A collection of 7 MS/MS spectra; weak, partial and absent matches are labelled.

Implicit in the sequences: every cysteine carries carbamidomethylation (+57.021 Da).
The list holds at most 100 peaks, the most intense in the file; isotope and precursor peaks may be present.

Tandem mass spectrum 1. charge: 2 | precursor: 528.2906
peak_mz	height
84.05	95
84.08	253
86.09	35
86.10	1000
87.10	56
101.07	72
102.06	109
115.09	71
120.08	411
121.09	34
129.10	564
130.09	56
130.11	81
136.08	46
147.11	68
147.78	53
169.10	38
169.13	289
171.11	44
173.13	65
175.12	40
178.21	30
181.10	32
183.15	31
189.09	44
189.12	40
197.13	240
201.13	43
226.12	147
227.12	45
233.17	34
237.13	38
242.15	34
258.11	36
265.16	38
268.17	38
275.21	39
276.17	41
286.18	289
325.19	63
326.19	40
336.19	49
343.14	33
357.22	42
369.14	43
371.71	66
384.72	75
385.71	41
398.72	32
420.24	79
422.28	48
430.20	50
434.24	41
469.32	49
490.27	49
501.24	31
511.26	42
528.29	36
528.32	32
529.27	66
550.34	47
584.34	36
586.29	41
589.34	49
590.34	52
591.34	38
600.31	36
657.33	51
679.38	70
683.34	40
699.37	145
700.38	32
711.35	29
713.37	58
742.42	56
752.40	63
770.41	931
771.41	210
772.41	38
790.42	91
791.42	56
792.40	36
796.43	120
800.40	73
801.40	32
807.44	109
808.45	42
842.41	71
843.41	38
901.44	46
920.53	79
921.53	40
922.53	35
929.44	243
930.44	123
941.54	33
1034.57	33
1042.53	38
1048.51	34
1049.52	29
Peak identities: [(189.12, "y2 +VA"), (286.18, "y3 +P"), (357.22, "y4 +A"), (430.20, "b4"), (586.29, "b6 +VG"), (699.37, "b7 +L"), (770.41, "b8 +A"), (385.71, "b8++"), (434.24, "b9++ +P"), (171.11, "y2-H2O"), (268.17, "y3-H2O"), (511.26, "b5-H2O"), (752.40, "b8-H2O"), (742.42, "a8"), (242.15, "int(GLA)"), (84.08, "K-NH3 immonium"), (86.10, "L/I immonium"), (87.10, "L/I immonium M+1"), (700.38, "b7 M+1"), (771.41, "b8 M+1"), (772.41, "b8 M+2")]
Interpretation: AN[Deamidated]N[Deamidated]KVGLAPVA
Confidence: almost certain
Next best: none
Chemical formula: C46H78N12O16

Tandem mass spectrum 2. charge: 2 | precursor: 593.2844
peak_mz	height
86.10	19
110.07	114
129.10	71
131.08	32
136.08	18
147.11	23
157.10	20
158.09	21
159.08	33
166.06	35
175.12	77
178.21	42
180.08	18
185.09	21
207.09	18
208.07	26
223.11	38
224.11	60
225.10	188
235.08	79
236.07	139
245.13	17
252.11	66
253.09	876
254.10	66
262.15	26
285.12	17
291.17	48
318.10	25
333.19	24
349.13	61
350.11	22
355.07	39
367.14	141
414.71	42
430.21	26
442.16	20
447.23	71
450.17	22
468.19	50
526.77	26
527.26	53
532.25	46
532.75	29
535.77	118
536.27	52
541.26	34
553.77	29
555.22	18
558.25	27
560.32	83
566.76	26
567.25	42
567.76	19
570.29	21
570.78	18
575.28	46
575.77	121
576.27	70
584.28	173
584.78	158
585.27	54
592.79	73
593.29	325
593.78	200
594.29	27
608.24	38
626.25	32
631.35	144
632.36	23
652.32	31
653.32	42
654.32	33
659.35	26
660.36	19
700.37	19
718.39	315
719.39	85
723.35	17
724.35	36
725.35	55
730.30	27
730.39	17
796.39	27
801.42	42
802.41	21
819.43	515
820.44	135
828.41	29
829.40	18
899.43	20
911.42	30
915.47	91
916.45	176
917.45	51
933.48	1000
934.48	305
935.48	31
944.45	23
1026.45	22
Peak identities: [(175.12, "y1 +R"), (262.15, "y2 +S"), (333.19, "y3 +A"), (447.23, "y4 +N"), (560.32, "y5 +I"), (631.35, "y6 +A"), (718.39, "y7 +S"), (819.43, "y8 +T"), (933.48, "y9 +N"), (535.77, "y10++ +H"), (253.09, "b2 +N[Deamidated]H"), (367.14, "b3 +N"), (468.19, "b4 +T"), (555.22, "b5 +S"), (626.25, "b6 +A"), (158.09, "y1-NH3"), (245.13, "y2-NH3"), (430.21, "y4-NH3"), (700.37, "y7-H2O"), (801.42, "y8-H2O"), (802.41, "y8-NH3"), (915.47, "y9-H2O"), (916.45, "y9-NH3"), (526.77, "y10-H2O++"), (527.26, "y10-NH3++"), (235.08, "b2-H2O"), (236.07, "b2-NH3"), (349.13, "b3-H2O"), (350.11, "b3-NH3"), (450.17, "b4-H2O"), (608.24, "b6-H2O"), (225.10, "a2"), (584.28, "parent-H2O++"), (593.29, "parent++"), (131.08, "int(SA-CO)"), (159.08, "int(SA)"), (224.11, "int(HN-CO)"), (252.11, "int(HN)"), (86.10, "L/I immonium"), (110.07, "H immonium"), (254.10, "b2 M+1"), (536.27, "y10++ M+1"), (584.78, "parent-H2O++ M+1"), (585.27, "parent-H2O++ M+2"), (593.78, "parent++ M+1"), (594.29, "parent++ M+2"), (632.36, "y6 M+1"), (719.39, "y7 M+1"), (820.44, "y8 M+1"), (917.45, "y9-NH3 M+1"), (934.48, "y9 M+1"), (935.48, "y9 M+2")]
Interpretation: N[Deamidated]HNTSAINASR
Confidence: almost certain
Next best: none
Chemical formula: C46H76N18O19

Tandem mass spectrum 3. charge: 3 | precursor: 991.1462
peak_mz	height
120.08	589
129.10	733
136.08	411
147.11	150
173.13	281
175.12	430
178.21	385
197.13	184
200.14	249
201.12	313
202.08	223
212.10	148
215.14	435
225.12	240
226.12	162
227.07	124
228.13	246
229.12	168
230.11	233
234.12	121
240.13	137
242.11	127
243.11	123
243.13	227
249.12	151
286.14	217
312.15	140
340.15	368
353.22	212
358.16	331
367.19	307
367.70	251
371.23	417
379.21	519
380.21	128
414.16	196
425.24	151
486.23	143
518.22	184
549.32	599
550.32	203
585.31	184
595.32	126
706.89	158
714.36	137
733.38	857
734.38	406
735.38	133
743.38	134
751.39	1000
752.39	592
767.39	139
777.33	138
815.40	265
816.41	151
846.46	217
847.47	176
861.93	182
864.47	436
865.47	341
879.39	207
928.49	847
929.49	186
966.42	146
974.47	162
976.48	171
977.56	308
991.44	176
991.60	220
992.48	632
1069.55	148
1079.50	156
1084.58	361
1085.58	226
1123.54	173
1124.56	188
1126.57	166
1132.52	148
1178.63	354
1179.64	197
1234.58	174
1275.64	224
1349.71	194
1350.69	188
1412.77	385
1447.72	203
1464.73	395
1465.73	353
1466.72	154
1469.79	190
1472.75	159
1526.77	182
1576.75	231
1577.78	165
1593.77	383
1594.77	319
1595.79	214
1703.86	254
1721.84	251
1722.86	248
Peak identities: no ion series assigned
Interpretation: no reliable match

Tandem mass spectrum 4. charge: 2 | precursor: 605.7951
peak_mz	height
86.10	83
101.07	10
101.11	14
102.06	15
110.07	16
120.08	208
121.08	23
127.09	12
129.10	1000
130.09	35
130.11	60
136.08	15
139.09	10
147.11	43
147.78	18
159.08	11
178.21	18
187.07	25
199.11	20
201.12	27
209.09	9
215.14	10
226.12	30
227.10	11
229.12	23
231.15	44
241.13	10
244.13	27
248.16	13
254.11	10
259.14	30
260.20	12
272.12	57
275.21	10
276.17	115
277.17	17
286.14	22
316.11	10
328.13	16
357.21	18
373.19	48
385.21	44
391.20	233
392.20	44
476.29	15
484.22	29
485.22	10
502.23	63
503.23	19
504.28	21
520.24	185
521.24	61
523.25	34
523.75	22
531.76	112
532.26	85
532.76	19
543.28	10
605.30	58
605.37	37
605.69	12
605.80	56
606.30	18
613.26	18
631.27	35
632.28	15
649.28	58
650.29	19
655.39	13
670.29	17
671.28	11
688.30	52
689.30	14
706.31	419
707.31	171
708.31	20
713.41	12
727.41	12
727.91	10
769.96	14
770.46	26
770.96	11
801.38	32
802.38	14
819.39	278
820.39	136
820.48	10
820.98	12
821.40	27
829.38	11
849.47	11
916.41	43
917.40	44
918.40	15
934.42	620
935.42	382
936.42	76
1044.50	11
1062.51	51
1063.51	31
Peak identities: no ion series assigned
Interpretation: no confident match

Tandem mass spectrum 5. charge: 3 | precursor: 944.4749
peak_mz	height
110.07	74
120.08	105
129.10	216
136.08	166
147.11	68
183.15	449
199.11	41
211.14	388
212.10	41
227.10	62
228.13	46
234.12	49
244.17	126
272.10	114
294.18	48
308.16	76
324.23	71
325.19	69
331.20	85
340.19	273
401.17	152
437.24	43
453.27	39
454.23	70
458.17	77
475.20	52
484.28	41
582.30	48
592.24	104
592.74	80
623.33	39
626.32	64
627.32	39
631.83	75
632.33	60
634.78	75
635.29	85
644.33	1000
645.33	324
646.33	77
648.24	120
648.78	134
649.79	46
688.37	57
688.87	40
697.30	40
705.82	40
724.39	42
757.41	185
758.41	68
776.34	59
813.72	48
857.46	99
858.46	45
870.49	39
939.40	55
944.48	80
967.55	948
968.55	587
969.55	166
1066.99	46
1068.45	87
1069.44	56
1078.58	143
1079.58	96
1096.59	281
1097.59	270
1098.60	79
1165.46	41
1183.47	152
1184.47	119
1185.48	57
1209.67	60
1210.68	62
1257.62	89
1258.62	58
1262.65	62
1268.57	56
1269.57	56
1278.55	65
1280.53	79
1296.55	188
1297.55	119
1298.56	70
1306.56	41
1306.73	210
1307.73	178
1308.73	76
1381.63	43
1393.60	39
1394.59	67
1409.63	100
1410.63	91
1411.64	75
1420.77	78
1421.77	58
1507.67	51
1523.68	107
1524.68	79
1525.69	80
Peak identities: no ion series assigned
Interpretation: no confident match

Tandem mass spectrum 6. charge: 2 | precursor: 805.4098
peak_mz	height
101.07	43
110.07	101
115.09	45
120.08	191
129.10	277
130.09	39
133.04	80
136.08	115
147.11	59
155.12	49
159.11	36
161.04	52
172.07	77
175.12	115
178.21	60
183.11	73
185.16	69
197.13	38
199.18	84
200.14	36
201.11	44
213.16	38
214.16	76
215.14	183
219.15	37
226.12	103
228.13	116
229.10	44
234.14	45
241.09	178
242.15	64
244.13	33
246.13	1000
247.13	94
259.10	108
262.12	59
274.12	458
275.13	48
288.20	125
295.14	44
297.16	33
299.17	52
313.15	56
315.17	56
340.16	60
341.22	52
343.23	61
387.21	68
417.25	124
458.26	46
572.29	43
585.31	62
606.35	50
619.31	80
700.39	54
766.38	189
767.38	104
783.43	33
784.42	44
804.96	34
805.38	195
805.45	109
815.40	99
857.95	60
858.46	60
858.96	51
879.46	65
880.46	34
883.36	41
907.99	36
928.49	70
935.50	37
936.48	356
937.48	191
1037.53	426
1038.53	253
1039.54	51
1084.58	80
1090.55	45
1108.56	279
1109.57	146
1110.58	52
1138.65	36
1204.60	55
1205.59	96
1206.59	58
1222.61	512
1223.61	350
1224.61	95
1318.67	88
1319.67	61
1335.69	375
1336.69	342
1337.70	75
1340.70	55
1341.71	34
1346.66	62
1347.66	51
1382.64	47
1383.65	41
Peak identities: [(175.12, "y1 +R"), (288.20, "y2 +I"), (417.25, "y3 +E"), (619.31, "y5 +SD"), (766.38, "y6 +F"), (879.46, "y7 +I"), (936.48, "y8 +G"), (1037.53, "y9 +T"), (1108.56, "y10 +A"), (1222.61, "y11 +N"), (1335.69, "y12 +I"), (274.12, "b2 +CI"), (387.21, "b3 +I"), (572.29, "b5 +NA"), (1090.55, "y10-H2O"), (1204.60, "y11-H2O"), (1205.59, "y11-NH3"), (1318.67, "y12-NH3"), (133.04, "a1"), (246.13, "a2"), (200.14, "int(IN-CO)"), (228.13, "int(IN)"), (299.17, "int(INA)"), (341.22, "int(IIN)"), (120.08, "F immonium"), (247.13, "a2 M+1"), (275.13, "b2 M+1"), (767.38, "y6 M+1"), (880.46, "y7 M+1"), (937.48, "y8 M+1"), (1038.53, "y9 M+1"), (1039.54, "y9 M+2"), (1109.57, "y10 M+1"), (1110.58, "y10 M+2"), (1206.59, "y11-NH3 M+1"), (1223.61, "y11 M+1"), (1224.61, "y11 M+2"), (1319.67, "y12-NH3 M+1"), (1336.69, "y12 M+1"), (1337.70, "y12 M+2")]
Interpretation: CIINATGIFSDEIR isolated at M+1
Confidence: almost certain
Next best: none
Chemical formula: C69H113N19O23S

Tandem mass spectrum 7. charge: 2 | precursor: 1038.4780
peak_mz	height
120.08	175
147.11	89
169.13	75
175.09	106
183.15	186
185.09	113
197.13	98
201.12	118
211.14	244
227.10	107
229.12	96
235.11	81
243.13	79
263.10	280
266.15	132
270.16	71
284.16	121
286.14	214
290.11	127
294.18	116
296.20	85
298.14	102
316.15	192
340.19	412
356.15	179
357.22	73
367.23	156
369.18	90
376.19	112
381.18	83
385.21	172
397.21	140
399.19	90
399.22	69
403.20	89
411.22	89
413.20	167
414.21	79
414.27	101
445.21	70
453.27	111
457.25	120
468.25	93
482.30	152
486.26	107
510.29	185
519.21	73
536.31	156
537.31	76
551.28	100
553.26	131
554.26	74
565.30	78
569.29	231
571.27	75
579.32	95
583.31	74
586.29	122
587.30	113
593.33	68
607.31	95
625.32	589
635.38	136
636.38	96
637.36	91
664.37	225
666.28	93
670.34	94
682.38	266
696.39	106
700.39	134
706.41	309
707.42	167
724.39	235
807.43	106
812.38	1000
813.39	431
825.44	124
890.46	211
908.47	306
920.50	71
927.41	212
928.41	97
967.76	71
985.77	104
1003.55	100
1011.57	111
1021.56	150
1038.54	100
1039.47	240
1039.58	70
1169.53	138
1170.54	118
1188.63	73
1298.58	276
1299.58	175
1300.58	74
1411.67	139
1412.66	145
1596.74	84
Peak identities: [(147.11, "y1 +K"), (294.18, "y2 +F"), (457.25, "y3 +Y"), (586.29, "y4 +E"), (812.38, "y6 +PE"), (927.41, "y7 +D"), (1169.53, "y9 +EI"), (1298.58, "y10 +E"), (1411.67, "y11 +L"), (263.10, "b2 +FD"), (376.19, "b3 +I"), (445.21, "b4-H2O"), (235.11, "a2"), (298.14, "int(DIS-H2O)"), (316.15, "int(DIS)"), (356.15, "int(PEE)"), (403.20, "int(ISW[Oxidation])"), (519.21, "int(PEEY)"), (666.28, "int(PEEYF)"), (120.08, "F immonium"), (813.39, "y6 M+1"), (928.41, "y7 M+1"), (1170.54, "y9 M+1"), (1299.58, "y10 M+1"), (1300.58, "y10 M+2"), (1412.66, "y11 M+1")]
Interpretation: FDISW[Oxidation]LEEIDPEEYFK
Confidence: almost certain
Next best: none
Chemical formula: C98H134N18O32

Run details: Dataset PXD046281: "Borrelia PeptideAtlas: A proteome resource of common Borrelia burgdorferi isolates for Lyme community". Species: Borreliella burgdorferi. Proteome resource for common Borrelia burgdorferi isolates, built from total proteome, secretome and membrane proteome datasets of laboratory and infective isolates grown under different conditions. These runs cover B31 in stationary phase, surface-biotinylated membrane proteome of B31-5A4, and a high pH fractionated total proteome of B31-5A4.